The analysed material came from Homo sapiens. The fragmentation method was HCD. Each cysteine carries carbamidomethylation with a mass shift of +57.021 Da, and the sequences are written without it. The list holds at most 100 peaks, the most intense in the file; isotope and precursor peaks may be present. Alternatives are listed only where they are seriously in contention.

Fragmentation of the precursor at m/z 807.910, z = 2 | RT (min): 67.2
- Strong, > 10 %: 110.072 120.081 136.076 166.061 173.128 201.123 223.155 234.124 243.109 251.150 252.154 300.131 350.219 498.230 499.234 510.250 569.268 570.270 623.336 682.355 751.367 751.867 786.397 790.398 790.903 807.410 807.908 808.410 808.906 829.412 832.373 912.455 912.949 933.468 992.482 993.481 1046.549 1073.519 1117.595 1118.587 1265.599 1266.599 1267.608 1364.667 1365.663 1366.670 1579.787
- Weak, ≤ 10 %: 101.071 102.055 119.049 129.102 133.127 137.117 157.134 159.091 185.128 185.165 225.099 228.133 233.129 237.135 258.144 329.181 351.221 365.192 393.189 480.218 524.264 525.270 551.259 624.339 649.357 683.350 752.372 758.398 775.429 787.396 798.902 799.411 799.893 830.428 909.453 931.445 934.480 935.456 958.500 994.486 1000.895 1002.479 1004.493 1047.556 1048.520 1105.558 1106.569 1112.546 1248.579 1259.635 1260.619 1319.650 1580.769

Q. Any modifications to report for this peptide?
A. No.

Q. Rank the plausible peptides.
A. IHVCLYFIAPTGHS
Estimated confidence: near certain, 99%

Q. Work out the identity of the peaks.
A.
251.15 → b2
498.23 → y5
807.91 → parent++
808.41 → parent++ 13C
350.22 → b3
110.07 → imm H
1364.67 → y12
569.27 → y6
1365.66 → y12 13C
1265.60 → y11
1266.60 → y11 13C
751.87 → y13++ 13C
808.91 → parent++ 13C2
751.37 → y13++
933.47 → b7
786.40 → b6
499.23 → y5 13C
136.08 → imm Y
992.48 → y9
1117.60 → b9
1046.55 → b8
243.11 → y2
510.25 → b4
120.08 → imm F
252.15 → b2 13C
623.34 → b5
993.48 → y9 13C
1267.61 → y11 13C2
223.16 → a2
1366.67 → y12 13C2
682.36 → y7
570.27 → y6 13C
300.13 → y3
1047.56 → b8 13C
237.14 → int. HV
351.22 → b3 13C
1105.56 → y10
752.37 → y13++ 13C2
787.40 → b6 13C
799.41 → parent-H2O++ 13C
758.40 → a6
480.22 → y5-H2O
157.13 → int. IA-CO
185.13 → int. IA
798.90 → parent-H2O++
624.34 → b5 13C
994.49 → y9 13C2
1106.57 → y10 13C
551.26 → y6-H2O
393.19 → int. PTGH
225.10 → y2-H2O

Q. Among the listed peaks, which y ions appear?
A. y2, y3, y5, y6, y7, y9, y10, y11, y12 and y13.

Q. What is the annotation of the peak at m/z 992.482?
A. At m/z 992.482: y9, corresponding to the last 9 residues (YFIAPTGHS), charge 1+.